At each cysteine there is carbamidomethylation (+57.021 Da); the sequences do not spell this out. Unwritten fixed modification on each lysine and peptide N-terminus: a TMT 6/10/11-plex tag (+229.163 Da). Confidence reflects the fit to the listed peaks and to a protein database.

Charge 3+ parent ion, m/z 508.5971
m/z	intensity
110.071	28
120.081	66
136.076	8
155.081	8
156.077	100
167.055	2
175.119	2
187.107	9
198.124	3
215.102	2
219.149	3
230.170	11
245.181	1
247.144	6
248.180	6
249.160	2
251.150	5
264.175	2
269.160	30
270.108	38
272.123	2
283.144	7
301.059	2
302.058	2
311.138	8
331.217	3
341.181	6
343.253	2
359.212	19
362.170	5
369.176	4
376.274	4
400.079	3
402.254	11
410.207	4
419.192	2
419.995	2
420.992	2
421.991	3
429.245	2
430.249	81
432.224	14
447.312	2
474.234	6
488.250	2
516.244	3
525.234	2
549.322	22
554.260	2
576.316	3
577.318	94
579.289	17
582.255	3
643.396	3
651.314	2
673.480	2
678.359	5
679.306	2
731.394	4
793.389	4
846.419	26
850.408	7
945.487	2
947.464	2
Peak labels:
ion	m/z
y1+	156.077
y2+	269.160
y3+	432.224
y4+	579.289
y5+	678.359
y6+	793.389
y7+	850.408
y8+	947.464
y8++	474.234
b1+	359.212
b2+	430.249
b3+	577.318
b5+	731.394
b6+	846.419
b7+	945.487
y2-H2O+	251.150
a1+	331.217
a2+	402.254
a3+	549.322
internal PG	155.081
internal DV-CO	187.107
internal DV	215.102
internal VF-CO	219.149
internal VF	247.144
internal PGD	270.108
internal GDV	272.123
internal FY-CO	283.144
internal FY	311.138
internal DVF	362.170
internal PGDV	369.176
internal VFY	410.207
internal GDVF	419.192
internal PGDVF	516.244
internal DVFY	525.234
internal PGDVFY	679.306
imm. H	110.071
imm. F	120.081
imm. Y	136.076
tag ion	230.170
Best candidate: EAFPGDVFYLH (99%)
Formula: C71[13C]4H103N14[15N]O19
Share of listed intensity explained: 91%
Protein match: ATP synthase subunit alpha (atpA, A0A6P1ZNI9)
Observed mass: 1522.769 Da
Cleavage: one end was not made by the enzyme
Order not fixed by the main ion series: none

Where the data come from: This sample is of Oceanidesulfovibrio marinus origin. The sample: run type: fraction series; strain: CS1; material: cells. The peptides result from digestion with trypsin. The spectra come from Q Exactive Plus, and fragmentation was by HCD.